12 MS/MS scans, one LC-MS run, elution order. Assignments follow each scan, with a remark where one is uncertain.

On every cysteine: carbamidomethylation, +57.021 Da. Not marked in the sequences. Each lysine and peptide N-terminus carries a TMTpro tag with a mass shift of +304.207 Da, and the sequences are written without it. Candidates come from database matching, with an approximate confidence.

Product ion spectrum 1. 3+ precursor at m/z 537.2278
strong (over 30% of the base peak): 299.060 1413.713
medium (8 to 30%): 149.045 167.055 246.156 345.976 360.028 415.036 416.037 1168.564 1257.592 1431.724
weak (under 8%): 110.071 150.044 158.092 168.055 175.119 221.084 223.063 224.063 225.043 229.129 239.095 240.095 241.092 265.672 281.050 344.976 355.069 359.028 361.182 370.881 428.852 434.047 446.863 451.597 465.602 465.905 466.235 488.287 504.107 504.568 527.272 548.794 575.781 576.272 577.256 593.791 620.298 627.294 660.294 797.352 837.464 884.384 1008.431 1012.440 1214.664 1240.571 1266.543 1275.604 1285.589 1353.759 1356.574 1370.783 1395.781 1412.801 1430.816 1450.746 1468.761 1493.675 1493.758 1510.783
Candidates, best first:
1. S(+79.97)RSHT(+79.97)SEDAR (80%)
2. S(+79.97)RS(+79.97)HTSEDAR (5%)
3. other (15%)
Species: Mus musculus
Explained peaks under the best match:
110.071  Imm-H
158.092  y(1)-NH3
175.119  y(1)
229.129  y(2)-NH3
246.156  y(2)
265.672  b(2)-H3PO4²⁺
361.182  y(3)
504.568  parent-H3PO4³⁺
576.272  b(7)-H3PO4²⁺
577.256  y(5)
660.294  y(6)-H3PO4
797.352  y(7)-H3PO4
884.384  y(8)-H3PO4
1266.543  b(8)-H3PO4

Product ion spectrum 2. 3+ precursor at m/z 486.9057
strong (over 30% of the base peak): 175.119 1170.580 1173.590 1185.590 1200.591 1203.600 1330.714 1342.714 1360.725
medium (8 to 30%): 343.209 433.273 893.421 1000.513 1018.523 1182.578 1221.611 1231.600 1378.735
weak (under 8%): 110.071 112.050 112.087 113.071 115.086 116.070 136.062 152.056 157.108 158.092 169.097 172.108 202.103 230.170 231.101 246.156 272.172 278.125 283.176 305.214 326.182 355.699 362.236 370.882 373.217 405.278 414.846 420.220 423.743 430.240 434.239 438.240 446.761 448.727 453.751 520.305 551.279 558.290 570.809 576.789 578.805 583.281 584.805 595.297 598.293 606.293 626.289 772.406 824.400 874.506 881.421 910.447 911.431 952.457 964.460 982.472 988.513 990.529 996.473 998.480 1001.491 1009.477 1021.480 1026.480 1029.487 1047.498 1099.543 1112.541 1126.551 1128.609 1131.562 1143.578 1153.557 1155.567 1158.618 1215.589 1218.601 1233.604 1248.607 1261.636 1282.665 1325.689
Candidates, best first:
1. GASS(+79.97)REGSPAR (90%)
Species: Mus musculus
Explained peaks:
112.087  Imm-R-NH3
157.108  y(1)-H2O
158.092  y(1)-NH3
172.108  y(3)²⁺
175.119  y(1)
246.156  y(2)
305.214  intact tag
326.182  y(3)-NH3
343.209  y(3)
362.236  b(1)
373.217  b(5)-H3PO4²⁺
405.278  a(2)
430.240  y(4)
433.273  b(2)
520.305  b(3)
558.290  b(9)-H3PO4²⁺
598.293  y(6)-H2O
772.406  y(7)
1018.523  b(8)-H3PO4

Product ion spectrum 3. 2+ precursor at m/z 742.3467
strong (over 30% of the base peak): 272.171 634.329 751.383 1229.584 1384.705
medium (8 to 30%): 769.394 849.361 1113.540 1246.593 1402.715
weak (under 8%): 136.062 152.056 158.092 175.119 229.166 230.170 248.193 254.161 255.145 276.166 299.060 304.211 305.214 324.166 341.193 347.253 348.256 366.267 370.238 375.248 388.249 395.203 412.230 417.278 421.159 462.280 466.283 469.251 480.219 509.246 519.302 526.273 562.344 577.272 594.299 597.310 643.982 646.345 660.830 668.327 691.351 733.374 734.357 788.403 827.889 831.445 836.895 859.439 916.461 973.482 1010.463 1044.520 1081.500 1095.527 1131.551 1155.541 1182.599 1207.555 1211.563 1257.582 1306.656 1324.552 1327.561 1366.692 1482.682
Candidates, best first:
1. ASGDPGAGGAS(+79.97)PR (99%)
Species: Mus musculus
Explained peaks:
158.092  y(1)-NH3
175.119  y(1)
254.161  y(2)-H2O
255.145  y(2)-NH3
272.171  y(2)
305.214  intact tag
341.193  y(3)-H3PO4
348.256  a(1)
412.230  y(4)-H3PO4
421.159  y(3)-H2O
469.251  y(5)-H3PO4
526.273  y(6)-H3PO4
597.310  y(7)-H3PO4
751.383  y(9)-H3PO4
849.361  y(9)
1010.463  y(12)-H3PO4

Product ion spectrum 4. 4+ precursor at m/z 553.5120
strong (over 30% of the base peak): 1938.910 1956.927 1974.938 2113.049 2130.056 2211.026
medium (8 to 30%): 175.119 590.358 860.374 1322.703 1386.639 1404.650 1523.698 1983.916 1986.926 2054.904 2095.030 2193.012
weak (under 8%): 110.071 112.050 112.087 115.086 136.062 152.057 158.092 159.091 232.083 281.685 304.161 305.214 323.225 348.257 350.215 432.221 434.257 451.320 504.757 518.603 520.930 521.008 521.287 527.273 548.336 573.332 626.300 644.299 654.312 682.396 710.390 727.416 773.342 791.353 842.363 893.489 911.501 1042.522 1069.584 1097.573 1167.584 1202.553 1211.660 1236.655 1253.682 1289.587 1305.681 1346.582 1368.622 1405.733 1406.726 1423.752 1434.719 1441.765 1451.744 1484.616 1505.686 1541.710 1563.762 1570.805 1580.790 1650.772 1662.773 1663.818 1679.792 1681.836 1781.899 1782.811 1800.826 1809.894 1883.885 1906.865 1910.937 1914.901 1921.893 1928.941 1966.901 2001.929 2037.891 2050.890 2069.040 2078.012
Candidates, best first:
1. ERHPSWRS(+79.97)EETQER (98%)
Species: Mus musculus
Explained peaks:
110.071  Imm-H
112.087  Imm-R-NH3
158.092  y(1)-NH3
159.091  Imm-W
175.119  y(1)
304.161  y(2)
305.214  intact tag
432.221  y(3)
434.257  b(1)
527.273  internal PSWR
573.332  b(2)-NH3
590.358  b(2)
644.299  y(5)-H2O
710.390  b(3)-NH3
727.416  b(3)
773.342  y(6)-H2O
791.353  y(6)
860.374  y(7)-H3PO4
893.489  b(5)-H2O
911.501  b(5)
1069.584  a(6)
1097.573  b(6)
1202.553  y(9)-H3PO4
1236.655  b(7)-NH3
1253.682  b(7)
1289.587  y(10)-H3PO4
1322.703  b(8)-H3PO4
1386.639  y(11)-H3PO4
1451.744  b(9)-H3PO4
1484.616  y(11)
1523.698  y(12)-H3PO4
1580.790  b(10)-H3PO4
1679.792  y(13)-H3PO4
1681.836  b(11)-H3PO4
1809.894  b(12)-H3PO4
2211.026  parent

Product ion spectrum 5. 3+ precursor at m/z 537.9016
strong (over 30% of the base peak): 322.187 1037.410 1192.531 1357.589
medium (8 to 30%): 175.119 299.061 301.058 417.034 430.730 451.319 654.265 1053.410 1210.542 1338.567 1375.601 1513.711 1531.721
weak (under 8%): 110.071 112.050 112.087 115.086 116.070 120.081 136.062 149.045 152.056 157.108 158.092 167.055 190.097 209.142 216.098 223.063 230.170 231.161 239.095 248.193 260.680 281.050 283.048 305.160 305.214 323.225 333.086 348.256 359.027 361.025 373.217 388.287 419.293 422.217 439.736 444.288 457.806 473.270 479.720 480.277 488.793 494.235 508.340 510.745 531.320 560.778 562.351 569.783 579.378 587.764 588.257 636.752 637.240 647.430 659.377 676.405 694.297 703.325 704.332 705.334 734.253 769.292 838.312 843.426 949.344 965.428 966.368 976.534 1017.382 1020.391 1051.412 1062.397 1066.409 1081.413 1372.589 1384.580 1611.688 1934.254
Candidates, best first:
1. RSQS(+79.97)DCGDFR (99%)
Species: Mus musculus
Explained peaks:
112.087  Imm-R-NH3
120.081  Imm-F
157.108  y(1)-H2O
158.092  y(1)-NH3
175.119  y(1)
216.098  internal SQ
231.161  b(1)²⁺
305.160  y(2)-NH3
305.214  intact tag
322.187  y(2)
333.086  internal DCG
373.217  b(4)-H3PO4²⁺
430.730  b(5)-H3PO4²⁺
479.720  b(5)²⁺
494.235  y(4)
510.745  b(6)-H3PO4²⁺
531.320  b(2)-NH3
636.752  b(8)-H2O²⁺
637.240  y(5)-NH3
654.265  y(5)
659.377  b(3)-NH3
676.405  b(3)
769.292  y(6)
838.312  y(7)-H3PO4
966.368  y(8)-H3PO4
1053.410  y(9)-H3PO4
1192.531  b(8)-H3PO4
1611.688  parent

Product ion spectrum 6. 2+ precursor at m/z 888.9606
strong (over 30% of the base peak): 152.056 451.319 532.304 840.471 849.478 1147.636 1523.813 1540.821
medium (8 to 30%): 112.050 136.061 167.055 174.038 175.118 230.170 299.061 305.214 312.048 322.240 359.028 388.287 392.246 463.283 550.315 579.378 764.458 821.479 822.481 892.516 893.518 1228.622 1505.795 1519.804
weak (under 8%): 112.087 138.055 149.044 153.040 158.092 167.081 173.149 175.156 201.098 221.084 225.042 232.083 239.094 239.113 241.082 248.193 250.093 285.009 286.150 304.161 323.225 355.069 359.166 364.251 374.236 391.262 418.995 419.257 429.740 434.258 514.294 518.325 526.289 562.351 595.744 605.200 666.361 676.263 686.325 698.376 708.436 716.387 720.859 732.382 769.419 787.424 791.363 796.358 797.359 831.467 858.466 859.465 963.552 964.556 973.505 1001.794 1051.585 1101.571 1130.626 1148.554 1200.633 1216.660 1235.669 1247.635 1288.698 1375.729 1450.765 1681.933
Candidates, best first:
1. SAS(+79.97)PSAAGGQQK (95%)
Species: Mus musculus
Explained peaks:
305.214  intact tag
364.251  a(1)
392.246  b(1)
451.319  y(1)
463.283  b(2)
532.304  b(3)-H3PO4
562.351  y(2)-NH3
579.378  y(2)
716.387  b(5)-H3PO4
764.458  y(4)
787.424  b(6)-H3PO4
796.358  b(5)-H2O
821.479  y(5)
858.466  b(7)-H3PO4
859.465  b(7)-H3PO4+i
892.516  y(6)
893.518  y(6)+i
963.552  y(7)
964.556  y(7)+i
1147.636  y(9)
1216.660  y(10)-H3PO4
1228.622  b(11)-H3PO4

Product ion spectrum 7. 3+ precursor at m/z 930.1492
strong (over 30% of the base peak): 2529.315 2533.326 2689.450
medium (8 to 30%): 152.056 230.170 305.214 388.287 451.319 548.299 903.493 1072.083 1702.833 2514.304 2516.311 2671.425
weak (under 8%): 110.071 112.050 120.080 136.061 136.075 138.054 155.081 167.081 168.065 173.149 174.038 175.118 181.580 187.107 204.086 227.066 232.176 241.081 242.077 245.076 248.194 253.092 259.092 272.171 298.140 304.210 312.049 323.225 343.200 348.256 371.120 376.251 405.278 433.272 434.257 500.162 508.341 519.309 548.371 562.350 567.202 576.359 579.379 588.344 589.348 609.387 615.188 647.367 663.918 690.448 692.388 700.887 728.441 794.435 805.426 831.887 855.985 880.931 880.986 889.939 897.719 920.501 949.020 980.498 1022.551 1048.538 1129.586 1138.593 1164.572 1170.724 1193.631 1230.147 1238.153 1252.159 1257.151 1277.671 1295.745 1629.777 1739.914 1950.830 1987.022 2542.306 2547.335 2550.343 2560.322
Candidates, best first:
1. QDVFGEGS(+79.97)EERKETGK (99%)
Species: Mus musculus
Explained peaks:
120.080  Imm-F
305.214  intact tag
405.278  a(1)
433.272  b(1)
451.319  y(1)
508.341  y(2)
548.299  b(2)
609.387  y(3)
647.367  b(3)
663.918  y(6)²⁺
728.441  y(7)²⁺
794.435  b(4)
855.985  y(10)-H3PO4²⁺
920.501  y(11)-H3PO4²⁺
949.020  y(12)-H3PO4²⁺
980.498  b(6)
1022.551  y(13)-H3PO4²⁺
1072.083  y(14)-H3PO4²⁺
1129.586  y(15)-H3PO4²⁺
1170.724  y(5)

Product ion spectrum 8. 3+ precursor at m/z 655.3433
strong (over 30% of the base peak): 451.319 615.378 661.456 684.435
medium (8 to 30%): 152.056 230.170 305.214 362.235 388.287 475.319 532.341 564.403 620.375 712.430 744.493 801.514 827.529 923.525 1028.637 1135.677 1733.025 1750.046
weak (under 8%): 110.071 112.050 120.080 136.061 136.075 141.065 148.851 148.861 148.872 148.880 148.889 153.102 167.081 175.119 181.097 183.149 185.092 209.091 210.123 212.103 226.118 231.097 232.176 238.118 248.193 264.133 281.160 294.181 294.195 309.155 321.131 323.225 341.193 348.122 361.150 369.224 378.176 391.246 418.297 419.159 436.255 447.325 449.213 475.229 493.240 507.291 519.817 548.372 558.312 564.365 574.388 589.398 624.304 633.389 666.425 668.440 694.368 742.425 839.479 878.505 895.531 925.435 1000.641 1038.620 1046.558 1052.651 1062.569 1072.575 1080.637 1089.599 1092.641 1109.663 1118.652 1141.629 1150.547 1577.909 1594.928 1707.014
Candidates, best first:
1. GIGT(+79.97)PPNTT(+79.97)PIK (80%)
2. GIGTPPNT(+79.97)T(+79.97)PIK (15%)
Species: Mus musculus
Explained peaks under the best match:
212.103  internal PN
305.214  intact tag
309.155  internal PPN
362.235  b(1)
447.325  a(2)
451.319  y(1)
475.319  b(2)
532.341  b(3)
564.403  y(2)
615.378  b(4)-H3PO4
661.456  y(3)
712.430  b(5)-H3PO4
744.493  y(4)-H3PO4
923.525  b(7)-H3PO4

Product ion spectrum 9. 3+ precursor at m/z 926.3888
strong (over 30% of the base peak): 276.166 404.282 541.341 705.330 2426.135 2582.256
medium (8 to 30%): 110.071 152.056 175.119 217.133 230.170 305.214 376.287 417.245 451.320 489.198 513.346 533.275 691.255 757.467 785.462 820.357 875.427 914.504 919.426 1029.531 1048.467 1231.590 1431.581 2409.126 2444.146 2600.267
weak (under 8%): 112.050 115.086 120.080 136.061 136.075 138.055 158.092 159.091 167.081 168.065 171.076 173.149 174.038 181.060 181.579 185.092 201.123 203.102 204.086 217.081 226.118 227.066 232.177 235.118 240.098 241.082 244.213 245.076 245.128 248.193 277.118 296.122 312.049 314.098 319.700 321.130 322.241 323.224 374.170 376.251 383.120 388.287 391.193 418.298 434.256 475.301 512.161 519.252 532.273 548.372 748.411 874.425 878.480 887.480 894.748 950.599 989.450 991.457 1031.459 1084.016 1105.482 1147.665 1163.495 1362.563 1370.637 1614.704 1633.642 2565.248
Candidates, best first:
1. VHPFEDSDS(+79.97)SEDEVDWQDTR (60%)
2. VHPFEDSDSS(+79.97)EDEVDWQDTR (40%)
Species: Mus musculus
Explained peaks under the best match:
110.071  Imm-H
120.080  Imm-F
158.092  y(1)-NH3
159.091  Imm-W
175.119  y(1)
217.081  internal SE
217.133  internal PF-CO
227.066  internal ED-H2O
235.118  internal HP
245.076  internal ED
245.128  internal PF
276.166  y(2)
277.118  internal FE
305.214  intact tag
319.700  b(3)²⁺
374.170  y(3)-NH3
376.287  a(1)
391.193  y(3)
404.282  b(1)
489.198  internal PFED
513.346  a(2)
519.252  y(4)
541.341  b(2)
691.255  internal PFEDSD
705.330  y(5)
757.467  a(4)
785.462  b(4)
820.357  y(6)
914.504  b(5)
919.426  y(7)
1029.531  b(6)
1048.467  y(8)
1163.495  y(9)
1231.590  b(8)

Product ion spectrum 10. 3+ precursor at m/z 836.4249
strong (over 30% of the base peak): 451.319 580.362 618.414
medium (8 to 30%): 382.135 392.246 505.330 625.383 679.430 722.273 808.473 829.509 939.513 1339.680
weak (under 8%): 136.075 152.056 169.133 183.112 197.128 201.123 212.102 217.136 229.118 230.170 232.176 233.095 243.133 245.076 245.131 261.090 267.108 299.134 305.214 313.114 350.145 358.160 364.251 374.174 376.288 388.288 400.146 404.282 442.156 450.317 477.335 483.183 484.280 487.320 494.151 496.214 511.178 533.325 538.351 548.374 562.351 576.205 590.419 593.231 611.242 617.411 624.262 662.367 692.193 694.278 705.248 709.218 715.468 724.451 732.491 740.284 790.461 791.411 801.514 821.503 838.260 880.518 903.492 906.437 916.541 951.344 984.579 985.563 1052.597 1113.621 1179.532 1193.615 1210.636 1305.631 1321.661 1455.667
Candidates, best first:
1. SLLPNSS(+79.97)QDELMEVEK (95%)
Species: Mus musculus
Explained peaks:
201.123  internal EV-CO
212.102  internal PN
217.136  internal LM-CO
229.118  internal EV
233.095  internal ME-CO
243.133  internal EL
245.076  internal DE
245.131  internal LM
261.090  internal ME
299.134  internal PNS
305.214  intact tag
358.160  internal DEL
364.251  a(1)
374.174  internal ELM
392.246  b(1)
451.319  y(1)
477.335  a(2)
487.320  b(2)-H2O
505.330  b(2)
562.351  y(2)-H2O
580.362  y(2)
590.419  a(3)
618.414  b(3)
679.430  y(3)
709.218  internal PNSS(+79.97)QD
715.468  b(4)
790.461  y(4)-H2O
801.514  a(5)
808.473  y(4)
829.509  b(5)
916.541  b(6)
939.513  y(5)
985.563  b(7)-H3PO4
1052.597  y(6)
1113.621  b(8)-H3PO4
1455.667  b(10)

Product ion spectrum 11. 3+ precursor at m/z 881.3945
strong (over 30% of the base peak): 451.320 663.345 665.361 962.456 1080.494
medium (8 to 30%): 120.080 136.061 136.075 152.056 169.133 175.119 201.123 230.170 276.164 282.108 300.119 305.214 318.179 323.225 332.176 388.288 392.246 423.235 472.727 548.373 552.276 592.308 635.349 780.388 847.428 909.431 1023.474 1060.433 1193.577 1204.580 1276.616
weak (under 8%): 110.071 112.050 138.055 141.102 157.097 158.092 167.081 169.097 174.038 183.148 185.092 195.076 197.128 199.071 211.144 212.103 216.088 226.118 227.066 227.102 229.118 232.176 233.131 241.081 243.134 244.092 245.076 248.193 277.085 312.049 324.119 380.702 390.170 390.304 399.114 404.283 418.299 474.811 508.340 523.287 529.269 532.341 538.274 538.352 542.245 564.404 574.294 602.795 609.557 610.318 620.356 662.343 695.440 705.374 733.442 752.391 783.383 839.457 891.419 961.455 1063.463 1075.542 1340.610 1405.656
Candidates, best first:
1. SMS(+79.97)APSDLEM(+15.99)IGNEDLEFTR (95%)
2. SMSAPS(+79.97)DLEM(+15.99)IGNEDLEFTR (5%)
Species: Mus musculus
Explained peaks under the best match:
120.080  Imm-F
141.102  internal AP-CO
157.097  internal PS-CO
158.092  y(1)-NH3
167.081  internal PS-H2O
169.097  internal AP
175.119  y(1)
185.092  internal PS
201.123  internal DL-CO
227.066  internal ED-H2O
229.118  internal DL
243.134  internal LE
244.092  internal NE
245.076  internal ED
276.164  y(2)
277.085  internal EM(+15.99)
282.108  internal PSD-H2O
300.119  internal PSD
305.214  intact tag
390.170  internal LEM(+15.99)
392.246  b(1)
423.235  y(3)
523.287  b(2)
542.245  internal PSDLE
552.276  y(4)
592.308  b(3)-H3PO4
663.345  b(4)-H3PO4
665.361  y(5)
780.388  y(6)
847.428  b(6)-H3PO4
891.419  y(7)-H2O
909.431  y(7)
962.456  b(7)-H3PO4
1023.474  y(8)
1060.433  b(7)
1063.463  y(9)-NH3
1075.542  b(8)-H3PO4
1080.494  y(9)
1193.577  y(10)
1204.580  b(9)-H3PO4
1276.616  y(11)-CH4SO
1340.610  y(11)
1405.656  y(12)-CH4SO

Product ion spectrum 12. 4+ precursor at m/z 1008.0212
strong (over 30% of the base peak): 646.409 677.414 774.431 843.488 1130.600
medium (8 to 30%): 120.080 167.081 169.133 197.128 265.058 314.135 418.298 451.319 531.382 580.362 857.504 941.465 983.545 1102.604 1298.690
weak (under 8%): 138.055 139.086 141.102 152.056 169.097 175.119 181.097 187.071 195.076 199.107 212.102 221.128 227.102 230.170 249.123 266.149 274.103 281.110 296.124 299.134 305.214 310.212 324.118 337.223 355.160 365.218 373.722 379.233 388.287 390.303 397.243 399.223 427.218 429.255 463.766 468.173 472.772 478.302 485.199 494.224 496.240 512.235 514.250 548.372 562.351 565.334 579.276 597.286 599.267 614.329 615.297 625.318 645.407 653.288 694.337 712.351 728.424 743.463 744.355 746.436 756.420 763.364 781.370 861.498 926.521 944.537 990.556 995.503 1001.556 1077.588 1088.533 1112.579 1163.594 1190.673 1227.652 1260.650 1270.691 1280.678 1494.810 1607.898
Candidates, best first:
1. ILDPNSGEPAPVLSSPTPTDLSTFLSFPS(+79.97)PEK (99%)
Species: Mus musculus
Explained peaks:
120.080  Imm-F
141.102  internal PA-CO
169.097  internal PA
169.133  internal PV-CO
181.097  internal PT-H2O
187.071  internal GE
197.128  internal PV
199.107  internal PT
212.102  internal PN
221.128  internal TF-CO
227.102  internal EP
249.123  internal TF
265.058  internal PS(+79.97)
266.149  internal PAP
274.103  internal SGE
296.124  internal PTD-H2O
299.134  internal PNS
305.214  intact tag
310.212  internal PVL
314.135  internal PTD
355.160  internal GEPA
365.218  internal PAPV
373.722  y(4)-H3PO4²⁺
390.303  a(1)
397.243  internal PVLS
418.298  b(1)
427.218  internal PTDL
451.319  y(1)
478.302  internal PAPVL
485.199  internal PNSGE
512.235  internal PTPTD
514.250  internal PTDLS
531.382  b(2)
562.351  y(2)-H2O
565.334  internal PAPVLS
579.276  y(7)-H2O²⁺
580.362  y(2)
615.297  internal PTDLST
625.318  internal PTPTDL
646.409  b(3)
677.414  y(3)
743.463  b(4)
746.436  y(4)-H3PO4
843.488  y(5)-H3PO4
857.504  b(5)
926.521  b(6)-H2O
941.465  y(5)
944.537  b(6)
990.556  y(6)-H3PO4
1001.556  b(7)
1077.588  y(7)-H3PO4
1088.533  y(6)
1102.604  a(8)
1130.600  b(8)
1190.673  y(8)-H3PO4
1227.652  b(9)
1270.691  a(10)
1280.678  b(10)-H2O
1298.690  b(10)
1494.810  b(12)
1607.898  b(13)

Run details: Taxon: Mus musculus. The sample: material: chondrocytes; extract: phosphopeptide enriched (Fe-NTA); fraction: 07. The peptides come from proteins digested with trypsin. Run on Orbitrap Fusion Lumos.